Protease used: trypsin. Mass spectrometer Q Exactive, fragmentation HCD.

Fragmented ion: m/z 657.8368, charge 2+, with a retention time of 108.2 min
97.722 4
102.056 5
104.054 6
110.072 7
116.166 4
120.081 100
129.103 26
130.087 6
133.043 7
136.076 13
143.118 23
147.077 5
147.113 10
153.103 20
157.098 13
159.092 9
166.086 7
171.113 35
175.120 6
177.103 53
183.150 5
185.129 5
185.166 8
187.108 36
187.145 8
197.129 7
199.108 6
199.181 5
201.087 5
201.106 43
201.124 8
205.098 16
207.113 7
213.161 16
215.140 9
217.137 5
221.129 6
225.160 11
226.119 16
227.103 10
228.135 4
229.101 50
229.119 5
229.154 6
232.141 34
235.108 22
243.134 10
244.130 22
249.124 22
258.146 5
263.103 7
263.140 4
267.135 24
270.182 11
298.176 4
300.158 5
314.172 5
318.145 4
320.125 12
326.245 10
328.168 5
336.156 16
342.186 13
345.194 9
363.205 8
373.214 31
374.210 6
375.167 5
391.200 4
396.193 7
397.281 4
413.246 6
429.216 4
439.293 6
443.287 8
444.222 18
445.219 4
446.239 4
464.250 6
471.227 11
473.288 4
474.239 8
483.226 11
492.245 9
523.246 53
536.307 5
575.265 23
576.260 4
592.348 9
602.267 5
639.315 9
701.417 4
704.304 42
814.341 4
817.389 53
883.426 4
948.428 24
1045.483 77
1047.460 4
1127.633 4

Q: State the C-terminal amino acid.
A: Arginine [R].

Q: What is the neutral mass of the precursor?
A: It comes to 1313.659 Da, via (m/z − 1.00728) × 2.

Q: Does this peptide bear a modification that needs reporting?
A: No modification to report.

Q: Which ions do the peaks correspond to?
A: 175.12 [y1 +R] | 232.14 [y2 +G] | 444.22 [y4 +PD] | 575.27 [y5 +M] | 704.30 [y6 +E] | 817.39 [y7 +I] | 948.43 [y8 +M] | 1045.48 [y9 +P] | 523.25 [y9^2] | 171.11 [b2 +GL] | 270.18 [b3 +V] | 153.10 [b2-18] | 143.12 [a2] | 328.17 [internal VPM] | 342.19 [internal PMI] | 471.23 [internal PMIE] | 602.27 [internal PMIEM] | 102.06 [imm E] | 104.05 [imm M]

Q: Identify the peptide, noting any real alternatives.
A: GLVPMIEMPDGR
Conf.: near certain, 99%

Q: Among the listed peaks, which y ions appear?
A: y1, y2, y4, y5, y6, y7, y8 and y9.